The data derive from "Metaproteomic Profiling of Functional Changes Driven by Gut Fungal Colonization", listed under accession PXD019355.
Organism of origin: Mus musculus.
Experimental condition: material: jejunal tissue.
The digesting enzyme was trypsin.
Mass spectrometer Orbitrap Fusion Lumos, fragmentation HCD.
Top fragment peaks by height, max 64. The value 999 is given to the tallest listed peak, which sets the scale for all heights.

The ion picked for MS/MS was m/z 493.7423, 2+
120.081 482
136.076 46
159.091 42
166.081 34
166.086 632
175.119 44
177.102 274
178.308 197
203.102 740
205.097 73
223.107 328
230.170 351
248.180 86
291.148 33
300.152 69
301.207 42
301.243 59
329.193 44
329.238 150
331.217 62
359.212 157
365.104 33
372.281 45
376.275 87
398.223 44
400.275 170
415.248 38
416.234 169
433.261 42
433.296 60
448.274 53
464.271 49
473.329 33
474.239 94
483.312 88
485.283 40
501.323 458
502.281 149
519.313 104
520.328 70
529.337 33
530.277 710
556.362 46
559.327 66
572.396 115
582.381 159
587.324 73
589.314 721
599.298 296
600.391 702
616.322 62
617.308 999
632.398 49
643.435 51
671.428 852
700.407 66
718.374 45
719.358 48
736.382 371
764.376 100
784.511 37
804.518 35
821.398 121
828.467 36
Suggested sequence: [+229.1629]-EGNSFGF
Probability: 0.98
Mods: a TMT 6/10/11-plex tag on the N-terminus | Elemental formula: C42[13C]4H64N9[15N]O14 | Explained intensity: 50% | Observed mass: 985.470 Da | Peptide ends: one end was not made by the enzyme
Matched peaks: 617.308: b4; 589.314: a4; 530.277: b3; 166.086: y1; 120.081: immonium F; 736.382: a5; 230.170: whole tag; 223.107: y2; 599.298: b4-18; 416.234: b2; 359.212: b1; 502.281: a3; 821.398: b6; 764.376: b5; 205.097: y2-18; 331.217: a1; 398.223: b2-18